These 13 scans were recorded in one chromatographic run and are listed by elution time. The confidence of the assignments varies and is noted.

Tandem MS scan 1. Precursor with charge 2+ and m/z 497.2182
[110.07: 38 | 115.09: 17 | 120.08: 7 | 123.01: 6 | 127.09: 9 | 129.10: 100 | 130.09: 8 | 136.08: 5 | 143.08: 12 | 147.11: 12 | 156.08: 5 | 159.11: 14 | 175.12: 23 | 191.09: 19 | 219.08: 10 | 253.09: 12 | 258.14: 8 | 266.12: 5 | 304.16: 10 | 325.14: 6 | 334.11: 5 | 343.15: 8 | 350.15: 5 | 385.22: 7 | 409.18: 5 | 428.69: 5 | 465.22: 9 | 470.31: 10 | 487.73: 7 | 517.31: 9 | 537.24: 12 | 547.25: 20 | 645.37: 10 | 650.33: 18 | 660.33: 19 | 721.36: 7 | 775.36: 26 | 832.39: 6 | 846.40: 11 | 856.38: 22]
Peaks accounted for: 775.36 is y6 | 175.12 is y1 | 547.25 is y4 | 660.33 is y5 | 191.09 is a2 | 846.40 is y7 | 219.08 is b2 | 304.16 is y2 | 465.22 is parent-CH4SO^2 | 334.11 is b3
Top candidate: M(+15.99)ADINEER [high, 99%]
Formula: C38H64N12O17S | Theoretical neutral mass: 992.4233 Da | Mass error: -1.5 ppm | Bond coverage: 6 of 7 | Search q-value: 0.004 | Measured neutral mass: 992.422 Da

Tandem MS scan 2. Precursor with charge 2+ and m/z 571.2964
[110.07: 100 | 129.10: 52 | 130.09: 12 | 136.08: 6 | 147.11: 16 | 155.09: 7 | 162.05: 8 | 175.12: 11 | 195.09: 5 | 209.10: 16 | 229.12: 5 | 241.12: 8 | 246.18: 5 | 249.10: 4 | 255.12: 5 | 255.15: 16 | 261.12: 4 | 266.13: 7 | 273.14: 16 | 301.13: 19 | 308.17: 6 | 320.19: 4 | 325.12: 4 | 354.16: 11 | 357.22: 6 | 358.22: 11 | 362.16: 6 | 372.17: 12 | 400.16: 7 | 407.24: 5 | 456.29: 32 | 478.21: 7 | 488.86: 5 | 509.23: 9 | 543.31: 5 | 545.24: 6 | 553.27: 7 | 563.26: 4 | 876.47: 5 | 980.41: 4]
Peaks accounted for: 110.07 is H immonium | 129.10 is y1-H2O | 273.14 is y5-H2O^2 | 147.11 is y1 | 130.09 is y1-NH3 | 266.13 is b2 | 876.47 is y8 | 249.10 is b2-NH3 | 563.26 is y5
Top candidate: HQTVIGEETK [medium, 65%]; else anything else [very low, 35%]
Measured neutral mass: 1140.578 Da

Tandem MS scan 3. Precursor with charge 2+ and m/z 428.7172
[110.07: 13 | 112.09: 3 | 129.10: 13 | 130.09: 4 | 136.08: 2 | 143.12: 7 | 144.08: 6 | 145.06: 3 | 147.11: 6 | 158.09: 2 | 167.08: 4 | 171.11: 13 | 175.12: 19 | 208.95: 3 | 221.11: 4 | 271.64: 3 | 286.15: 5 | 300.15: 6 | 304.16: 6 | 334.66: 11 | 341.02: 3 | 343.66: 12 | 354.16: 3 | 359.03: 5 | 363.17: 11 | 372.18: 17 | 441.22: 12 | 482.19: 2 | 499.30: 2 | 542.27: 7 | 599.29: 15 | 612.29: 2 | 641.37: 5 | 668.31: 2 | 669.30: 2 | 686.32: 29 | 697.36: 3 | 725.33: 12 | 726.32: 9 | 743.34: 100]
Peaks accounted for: 743.34 is y7 | 686.32 is y6 | 175.12 is y1 | 372.18 is y7^2 | 599.29 is y5 | 110.07 is H immonium | 171.11 is b2 | 343.66 is y6^2 | 441.22 is y3 | 725.33 is y7-H2O | 334.66 is y6-H2O^2 | 363.17 is y7-H2O^2 | 726.32 is y7-NH3 | 143.12 is a2 | 542.27 is y4 | 300.15 is y5^2 | 304.16 is y2 | 286.15 is y2-H2O | 271.64 is y4^2 | 145.06 is internal-GS | 112.09 is R-NH3 immonium | 669.30 is y6-NH3 | 668.31 is y6-H2O | 158.09 is y1-NH3
Top candidate: IGSGTHER [high, 99%]
Formula: C34H57N13O13 | Theoretical neutral mass: 855.4199 Da | Mass error: -0.0 ppm | Bond coverage: 7 of 7 | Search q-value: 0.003 | Measured neutral mass: 855.420 Da

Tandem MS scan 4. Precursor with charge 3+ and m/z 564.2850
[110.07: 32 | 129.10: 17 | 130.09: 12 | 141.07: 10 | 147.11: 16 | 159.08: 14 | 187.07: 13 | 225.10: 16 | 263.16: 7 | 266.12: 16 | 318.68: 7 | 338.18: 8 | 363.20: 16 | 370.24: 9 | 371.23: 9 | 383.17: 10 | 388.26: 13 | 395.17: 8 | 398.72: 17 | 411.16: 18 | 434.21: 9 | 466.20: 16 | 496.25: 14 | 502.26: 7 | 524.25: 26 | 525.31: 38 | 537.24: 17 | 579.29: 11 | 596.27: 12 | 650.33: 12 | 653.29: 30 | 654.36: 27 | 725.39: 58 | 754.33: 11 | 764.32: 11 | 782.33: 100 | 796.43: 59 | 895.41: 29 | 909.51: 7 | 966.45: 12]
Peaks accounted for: 782.33 is b7 | 796.43 is y7 | 725.39 is y6 | 525.31 is y4 | 110.07 is H immonium | 653.29 is b6 | 895.41 is b8 | 654.36 is y5 | 524.25 is b5 | 411.16 is b4 | 398.72 is y7^2 | 129.10 is y1-H2O | 147.11 is y1 | 363.20 is y6^2 | 225.10 is internal-SH | 266.12 is internal-HQ | 466.20 is internal-AEHQ | 159.08 is a2 | 496.25 is a5 | 388.26 is y3 | 187.07 is b2 | 130.09 is y1-NH3 | 966.45 is b9 | 764.32 is b7-H2O | 754.33 is a7 | 383.17 is a4 | 371.23 is y3-NH3 | 370.24 is y3-H2O | 395.17 is internal-EHQ | 338.18 is internal-SHI | 318.68 is y5-H2O^2 | 502.26 is y13^3 | 263.16 is y4^2 | 909.51 is y8
Top candidate: GESHIEEIAAEHQLK [high, 99%]
Formula: C72H115N21O26 | Theoretical neutral mass: 1689.8322 Da | Mass error: +0.6 ppm | Bond coverage: 11 of 14 | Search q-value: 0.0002 | Measured neutral mass: 1689.833 Da

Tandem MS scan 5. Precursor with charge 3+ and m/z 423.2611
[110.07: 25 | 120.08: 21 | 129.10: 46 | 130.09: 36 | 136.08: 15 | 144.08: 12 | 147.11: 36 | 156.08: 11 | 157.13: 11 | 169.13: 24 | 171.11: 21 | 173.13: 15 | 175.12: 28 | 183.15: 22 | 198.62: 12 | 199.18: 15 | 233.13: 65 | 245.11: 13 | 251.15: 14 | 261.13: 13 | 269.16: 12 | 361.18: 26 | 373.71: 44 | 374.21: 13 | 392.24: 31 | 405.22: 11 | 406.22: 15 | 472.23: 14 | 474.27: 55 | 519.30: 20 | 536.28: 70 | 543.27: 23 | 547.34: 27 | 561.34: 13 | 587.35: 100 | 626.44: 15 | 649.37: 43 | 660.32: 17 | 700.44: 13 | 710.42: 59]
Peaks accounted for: 129.10 is y1-H2O | 147.11 is y1 | 130.09 is y1-NH3 | 543.27 is b5 | 626.44 is y5 | 472.23 is b4 | 561.34 is b10^2
Top candidate: SRPMAVIRPLK [medium, 80%]; else anything else [very low, 20%]
Measured neutral mass: 1266.761 Da

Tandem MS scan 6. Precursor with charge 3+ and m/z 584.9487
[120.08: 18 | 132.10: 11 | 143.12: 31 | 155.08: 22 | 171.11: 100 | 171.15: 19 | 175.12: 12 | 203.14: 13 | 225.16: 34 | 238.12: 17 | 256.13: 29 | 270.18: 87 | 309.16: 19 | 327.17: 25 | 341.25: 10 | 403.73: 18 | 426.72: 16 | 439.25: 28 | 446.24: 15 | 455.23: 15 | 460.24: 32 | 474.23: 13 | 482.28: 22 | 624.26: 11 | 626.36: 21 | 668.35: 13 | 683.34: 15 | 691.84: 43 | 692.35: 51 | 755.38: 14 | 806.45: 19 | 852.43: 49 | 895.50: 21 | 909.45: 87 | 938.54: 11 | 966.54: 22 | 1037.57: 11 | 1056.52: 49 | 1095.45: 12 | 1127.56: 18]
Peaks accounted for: 460.24 is y4 | 755.38 is y7-H2O | 1095.45 is b10 | 624.26 is b5
Top candidate: DLEHELN(+0.98)GADVVPSEK [low, 55%]; else anything else [low, 45%]
Measured neutral mass: 1751.824 Da

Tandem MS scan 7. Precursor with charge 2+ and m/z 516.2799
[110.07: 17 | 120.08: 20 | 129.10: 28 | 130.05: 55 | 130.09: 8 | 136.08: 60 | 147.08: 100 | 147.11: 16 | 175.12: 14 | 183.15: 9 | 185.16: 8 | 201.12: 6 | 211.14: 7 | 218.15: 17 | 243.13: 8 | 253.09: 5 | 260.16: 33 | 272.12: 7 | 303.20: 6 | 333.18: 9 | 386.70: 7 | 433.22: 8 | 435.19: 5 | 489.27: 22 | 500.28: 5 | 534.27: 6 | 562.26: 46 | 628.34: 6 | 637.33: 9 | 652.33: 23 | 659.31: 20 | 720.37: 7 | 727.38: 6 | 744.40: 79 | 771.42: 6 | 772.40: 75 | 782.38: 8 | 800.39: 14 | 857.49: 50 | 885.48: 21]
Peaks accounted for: 147.08 is y1 | 744.40 is a6 | 772.40 is b6 | 130.05 is y1-NH3 | 857.49 is a7 | 562.26 is b4 | 260.16 is y2 | 885.48 is b7 | 659.31 is b5 | 120.08 is F immonium | 183.15 is internal-PI-CO | 243.13 is y2-NH3 | 433.22 is b3 | 211.14 is internal-PI | 386.70 is b6^2 | 534.27 is a4
Top candidate: RFEEPILQ [high, 98%]
Formula: C47H74N12O14 | Theoretical neutral mass: 1030.5447 Da | Mass error: +0.5 ppm | Bond coverage: 5 of 7 | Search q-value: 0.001 | Measured neutral mass: 1030.545 Da

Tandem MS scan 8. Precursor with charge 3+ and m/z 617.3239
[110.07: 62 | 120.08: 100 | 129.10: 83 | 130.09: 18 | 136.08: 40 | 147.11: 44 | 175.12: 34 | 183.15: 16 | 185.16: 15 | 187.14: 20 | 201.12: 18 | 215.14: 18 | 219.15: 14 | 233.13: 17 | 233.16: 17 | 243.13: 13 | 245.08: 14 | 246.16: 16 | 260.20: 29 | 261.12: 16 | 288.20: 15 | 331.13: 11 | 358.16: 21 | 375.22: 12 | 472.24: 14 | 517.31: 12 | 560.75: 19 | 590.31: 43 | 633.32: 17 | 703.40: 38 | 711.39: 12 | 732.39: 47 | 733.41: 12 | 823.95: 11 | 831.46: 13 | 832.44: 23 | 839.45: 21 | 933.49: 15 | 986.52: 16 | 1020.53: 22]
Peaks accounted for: 120.08 is F immonium | 110.07 is H immonium | 175.12 is y1 | 839.45 is y8 | 986.52 is y9 | 711.39 is y6 | 517.31 is y4
Top candidate: EEHIEILFGAGHQLTR [medium, 70%]; else TMPGLSFGPEEKKMGIK [very low, 5%]; else anything else [very low, 25%]
Measured neutral mass: 1848.950 Da

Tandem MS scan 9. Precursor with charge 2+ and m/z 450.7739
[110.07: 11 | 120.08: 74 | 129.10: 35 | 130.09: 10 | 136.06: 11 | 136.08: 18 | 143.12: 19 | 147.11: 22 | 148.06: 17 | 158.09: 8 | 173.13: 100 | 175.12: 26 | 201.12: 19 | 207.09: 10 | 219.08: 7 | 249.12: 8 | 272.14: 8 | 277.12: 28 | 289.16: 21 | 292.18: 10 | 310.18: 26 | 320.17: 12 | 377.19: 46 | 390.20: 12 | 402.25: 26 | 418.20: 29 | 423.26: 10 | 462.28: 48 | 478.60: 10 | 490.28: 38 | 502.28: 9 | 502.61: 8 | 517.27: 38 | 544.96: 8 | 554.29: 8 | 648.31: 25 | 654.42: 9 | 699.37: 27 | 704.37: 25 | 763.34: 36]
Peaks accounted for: 148.06 is y1 | 654.42 is b6
Top candidate: KGLLLEVE [low, 45%]; else anything else [low, 55%]
Measured neutral mass: 899.533 Da

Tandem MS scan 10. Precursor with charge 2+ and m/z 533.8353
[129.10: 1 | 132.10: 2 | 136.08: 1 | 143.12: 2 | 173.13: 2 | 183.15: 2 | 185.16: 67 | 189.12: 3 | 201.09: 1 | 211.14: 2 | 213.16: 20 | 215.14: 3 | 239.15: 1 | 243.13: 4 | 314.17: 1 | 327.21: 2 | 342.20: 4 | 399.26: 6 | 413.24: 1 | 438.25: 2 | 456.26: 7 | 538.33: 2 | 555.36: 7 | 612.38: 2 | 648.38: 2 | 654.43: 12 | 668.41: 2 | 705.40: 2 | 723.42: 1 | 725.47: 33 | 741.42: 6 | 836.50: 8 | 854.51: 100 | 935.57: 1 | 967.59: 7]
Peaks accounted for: 854.51 is y8 | 185.16 is a2 | 725.47 is y7 | 213.16 is b2 | 654.43 is y6 | 836.50 is y8-H2O | 967.59 is y9 | 555.36 is y5 | 456.26 is internal-EAVR | 399.26 is y4 | 243.13 is internal-IE | 342.20 is b3 | 215.14 is internal-IE-CO | 189.12 is y2 | 668.41 is b6 | 132.10 is y1 | 211.14 is internal-PL | 183.15 is internal-PL-CO | 327.21 is internal-AVR | 538.33 is y5-NH3 | 413.24 is b4 | 201.09 is internal-EA | 935.57 is b9 | 314.17 is internal-IEA
Top candidate: VIEAVRPLGI [high, 99%]
Formula: C49H87N13O13 | Theoretical neutral mass: 1065.6546 Da | Mass error: +1.3 ppm | Bond coverage: 8 of 9 | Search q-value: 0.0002 | Measured neutral mass: 1065.656 Da

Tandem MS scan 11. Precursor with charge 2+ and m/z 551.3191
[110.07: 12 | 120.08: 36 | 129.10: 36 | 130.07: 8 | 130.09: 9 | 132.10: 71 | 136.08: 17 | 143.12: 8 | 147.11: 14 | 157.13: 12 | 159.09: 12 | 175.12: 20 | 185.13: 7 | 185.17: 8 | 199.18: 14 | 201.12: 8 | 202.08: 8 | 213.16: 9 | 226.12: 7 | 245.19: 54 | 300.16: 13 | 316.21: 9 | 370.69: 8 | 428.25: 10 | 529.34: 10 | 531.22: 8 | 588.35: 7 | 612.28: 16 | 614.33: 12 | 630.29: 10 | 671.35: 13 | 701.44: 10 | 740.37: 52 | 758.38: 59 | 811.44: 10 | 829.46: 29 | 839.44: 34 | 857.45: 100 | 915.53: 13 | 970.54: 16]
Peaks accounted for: 857.45 is b8 | 132.10 is y1 | 758.38 is b7 | 245.19 is y2 | 740.37 is b7-H2O | 839.44 is b8-H2O | 829.46 is a8 | 970.54 is b9 | 300.16 is internal-VAE | 671.35 is b6 | 159.09 is W immonium | 614.33 is b5 | 428.25 is b4 | 213.16 is internal-VL | 185.17 is internal-VL-CO | 370.69 is b7-H2O^2
Top candidate: KVAEWGSVLL [high, 99%]
Formula: C52H84N12O14 | Theoretical neutral mass: 1100.6230 Da | Mass error: +0.6 ppm | Bond coverage: 6 of 9 | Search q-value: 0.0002 | Measured neutral mass: 1100.624 Da

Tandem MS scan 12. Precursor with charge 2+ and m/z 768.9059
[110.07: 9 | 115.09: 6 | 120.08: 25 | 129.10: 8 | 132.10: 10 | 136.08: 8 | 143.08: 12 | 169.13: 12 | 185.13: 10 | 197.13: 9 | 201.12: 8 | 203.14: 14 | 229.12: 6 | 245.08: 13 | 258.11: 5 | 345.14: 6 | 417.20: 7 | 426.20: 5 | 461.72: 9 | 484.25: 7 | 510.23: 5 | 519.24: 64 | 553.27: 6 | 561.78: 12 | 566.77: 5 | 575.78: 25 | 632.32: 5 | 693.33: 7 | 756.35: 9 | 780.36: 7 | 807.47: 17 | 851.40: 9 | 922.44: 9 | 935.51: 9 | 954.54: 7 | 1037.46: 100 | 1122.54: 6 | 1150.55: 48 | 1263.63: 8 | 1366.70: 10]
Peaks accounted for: 1037.46 is b12 | 519.24 is b12^2 | 1150.55 is b13 | 575.78 is b13^2 | 203.14 is y2 | 143.08 is internal-AA | 185.13 is y2-H2O | 132.10 is y1 | 461.72 is b11^2 | 110.07 is H immonium | 851.40 is b10 | 922.44 is b11 | 1263.63 is b14 | 201.12 is internal-SL | 417.20 is b10-H2O^2 | 780.36 is b9 | 693.33 is b8 | 229.12 is internal-DI | 345.14 is internal-SAAD | 115.09 is internal-AA-CO | 426.20 is b10^2 | 258.11 is internal-AAD | 632.32 is b14^2 | 510.23 is b12-H2O^2 | 566.77 is b13-H2O^2
Top candidate: SGHPGGSLSAADILAAL [high, 99%]
Formula: C66H109N19O23 | Theoretical neutral mass: 1535.7944 Da | Mass error: +1.9 ppm | Bond coverage: 9 of 16 | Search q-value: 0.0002 | Measured neutral mass: 1535.797 Da

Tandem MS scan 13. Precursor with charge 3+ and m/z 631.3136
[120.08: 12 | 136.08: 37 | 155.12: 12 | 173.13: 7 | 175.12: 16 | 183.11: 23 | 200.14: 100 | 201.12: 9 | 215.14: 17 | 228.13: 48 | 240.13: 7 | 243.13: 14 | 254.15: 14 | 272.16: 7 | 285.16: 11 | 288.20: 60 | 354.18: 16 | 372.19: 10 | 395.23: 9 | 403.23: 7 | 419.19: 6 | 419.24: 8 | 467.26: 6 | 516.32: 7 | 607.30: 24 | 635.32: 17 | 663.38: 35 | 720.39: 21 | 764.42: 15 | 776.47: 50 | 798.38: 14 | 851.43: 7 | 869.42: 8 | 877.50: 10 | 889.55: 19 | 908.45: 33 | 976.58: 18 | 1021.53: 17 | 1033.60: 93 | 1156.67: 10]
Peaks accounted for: 200.14 is a3 | 228.13 is b3 | 136.08 is Y immonium | 635.32 is y5 | 175.12 is y1 | 798.38 is y6 | 285.16 is internal-GGLG | 869.42 is y7
Top candidate: IGGLGYGIEYAYSIMER [fairly high, 90%]
Formula: C86H130N20O26S | Theoretical neutral mass: 1890.9186 Da | Mass error: +0.2 ppm | Bond coverage: 5 of 16 | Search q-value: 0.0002 | Measured neutral mass: 1890.919 Da

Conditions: Peptides were generated by digestion with trypsin. Mass spectrometer Orbitrap Exploris 480, fragmentation HCD.